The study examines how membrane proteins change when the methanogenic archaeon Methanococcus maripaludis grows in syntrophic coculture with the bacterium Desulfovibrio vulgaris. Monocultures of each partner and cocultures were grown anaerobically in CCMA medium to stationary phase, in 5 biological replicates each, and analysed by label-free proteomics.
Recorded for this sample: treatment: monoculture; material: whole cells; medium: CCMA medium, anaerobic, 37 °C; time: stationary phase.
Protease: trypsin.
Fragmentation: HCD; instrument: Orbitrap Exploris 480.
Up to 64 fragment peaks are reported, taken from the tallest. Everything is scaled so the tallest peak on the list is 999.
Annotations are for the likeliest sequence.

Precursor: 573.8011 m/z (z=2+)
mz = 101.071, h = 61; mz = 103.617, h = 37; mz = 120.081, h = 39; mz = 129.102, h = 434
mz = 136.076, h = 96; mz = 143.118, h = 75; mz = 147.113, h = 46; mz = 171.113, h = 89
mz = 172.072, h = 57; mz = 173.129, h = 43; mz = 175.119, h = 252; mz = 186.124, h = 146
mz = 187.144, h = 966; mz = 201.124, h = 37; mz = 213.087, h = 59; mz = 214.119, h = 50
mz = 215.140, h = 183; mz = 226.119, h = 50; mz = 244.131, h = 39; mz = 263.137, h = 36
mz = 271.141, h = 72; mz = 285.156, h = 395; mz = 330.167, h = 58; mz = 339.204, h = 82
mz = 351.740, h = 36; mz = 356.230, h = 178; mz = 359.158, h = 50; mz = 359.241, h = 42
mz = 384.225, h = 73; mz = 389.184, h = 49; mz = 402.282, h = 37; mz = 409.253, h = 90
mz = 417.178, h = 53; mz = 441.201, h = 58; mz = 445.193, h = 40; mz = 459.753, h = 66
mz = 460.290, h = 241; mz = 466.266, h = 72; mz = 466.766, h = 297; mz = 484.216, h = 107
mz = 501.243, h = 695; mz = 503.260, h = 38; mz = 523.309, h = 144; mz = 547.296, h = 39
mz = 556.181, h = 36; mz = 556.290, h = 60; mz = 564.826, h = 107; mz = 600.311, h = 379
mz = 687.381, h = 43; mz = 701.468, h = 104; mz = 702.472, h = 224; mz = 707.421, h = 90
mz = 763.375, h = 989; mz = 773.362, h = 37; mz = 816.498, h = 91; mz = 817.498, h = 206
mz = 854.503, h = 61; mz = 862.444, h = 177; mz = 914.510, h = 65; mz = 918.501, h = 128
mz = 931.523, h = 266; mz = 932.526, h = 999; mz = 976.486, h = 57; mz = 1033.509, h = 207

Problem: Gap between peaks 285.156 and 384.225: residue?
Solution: The gap equals 99.069 and corresponds to valine (V), which has a residue mass of 99.068.

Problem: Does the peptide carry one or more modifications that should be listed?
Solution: No, nothing to report.

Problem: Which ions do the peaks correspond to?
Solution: {"136.076": "imm Y", "143.118": "a2", "171.113": "b2", "175.119": "y1", "271.141": "GNV internal", "285.156": "b3", "356.230": "a4", "384.225": "b4", "484.216": "y4-NH3", "501.243": "y4", "600.311": "y5", "763.375": "y6", "862.444": "y7", "976.486": "y8", "1033.509": "y9"}

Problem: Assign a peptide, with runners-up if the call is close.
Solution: IGNVYVPNDR
Conf.: very strong
Looks chimeric with: TIDDKITLAR (2+, m/z 573.34): b2 215.140, b3 330.167, y3 359.241, b4 445.193, y4 460.290, y6 701.468, y7 816.498, y8 931.523